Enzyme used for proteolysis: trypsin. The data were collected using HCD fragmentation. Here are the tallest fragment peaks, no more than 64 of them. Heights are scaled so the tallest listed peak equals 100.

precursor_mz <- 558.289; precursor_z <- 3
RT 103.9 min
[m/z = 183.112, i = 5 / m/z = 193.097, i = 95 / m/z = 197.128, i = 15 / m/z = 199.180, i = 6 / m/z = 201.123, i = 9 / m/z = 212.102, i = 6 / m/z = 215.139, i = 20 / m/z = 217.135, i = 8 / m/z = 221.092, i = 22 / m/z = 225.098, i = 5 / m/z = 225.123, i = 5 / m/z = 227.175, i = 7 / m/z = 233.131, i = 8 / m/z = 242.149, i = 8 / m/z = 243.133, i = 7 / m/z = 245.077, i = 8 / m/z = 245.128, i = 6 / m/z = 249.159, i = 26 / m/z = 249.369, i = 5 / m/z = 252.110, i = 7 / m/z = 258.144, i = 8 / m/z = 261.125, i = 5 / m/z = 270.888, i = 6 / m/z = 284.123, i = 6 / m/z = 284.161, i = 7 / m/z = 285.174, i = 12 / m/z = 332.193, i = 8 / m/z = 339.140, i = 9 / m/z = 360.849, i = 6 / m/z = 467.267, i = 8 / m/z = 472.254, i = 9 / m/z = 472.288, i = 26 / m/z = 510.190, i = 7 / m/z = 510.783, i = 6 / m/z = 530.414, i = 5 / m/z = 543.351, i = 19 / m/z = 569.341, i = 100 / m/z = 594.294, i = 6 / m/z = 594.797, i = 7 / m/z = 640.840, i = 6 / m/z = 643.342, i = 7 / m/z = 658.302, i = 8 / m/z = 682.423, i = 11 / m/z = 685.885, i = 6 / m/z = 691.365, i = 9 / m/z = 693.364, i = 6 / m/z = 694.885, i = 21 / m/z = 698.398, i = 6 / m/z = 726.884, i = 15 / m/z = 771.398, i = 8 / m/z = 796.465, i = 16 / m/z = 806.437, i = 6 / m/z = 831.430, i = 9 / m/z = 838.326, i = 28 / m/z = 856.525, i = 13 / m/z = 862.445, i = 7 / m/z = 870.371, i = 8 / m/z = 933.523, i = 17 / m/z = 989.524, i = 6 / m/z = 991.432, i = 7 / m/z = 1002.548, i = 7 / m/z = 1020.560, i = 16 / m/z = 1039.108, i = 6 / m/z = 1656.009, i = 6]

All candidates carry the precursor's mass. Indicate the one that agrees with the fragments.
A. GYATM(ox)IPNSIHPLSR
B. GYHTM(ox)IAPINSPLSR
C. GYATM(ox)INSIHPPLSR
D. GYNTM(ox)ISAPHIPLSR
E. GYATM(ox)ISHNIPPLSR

E fits best. Looking at matched b and y ions, we get 7 for A, 3 for B, 9 for C, 3 for D and 14 for E.

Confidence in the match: 0.99
Marked peaks: 472.288 [y4+], 569.341 [y5+], 285.174 [y5++], 682.423 [y6+], 796.465 [y7+], 933.523 [y8+], 467.267 [y8++], 1020.560 [y9+], 510.783 [y9++], 640.840 [y11++], 691.365 [y12++], 726.884 [y13++], 221.092 [b2+], 991.432 [b9+], 1002.548 [y9-H2O+], 694.885 [y13-CH4SO++], 193.097 [a2+], 183.112 [internal IS-H2O], 201.123 [internal IS], 225.098 [internal SH], 233.131 [internal M(ox)I-CO], 252.110 [internal HN], 261.125 [internal M(ox)I], 339.140 [internal SHN]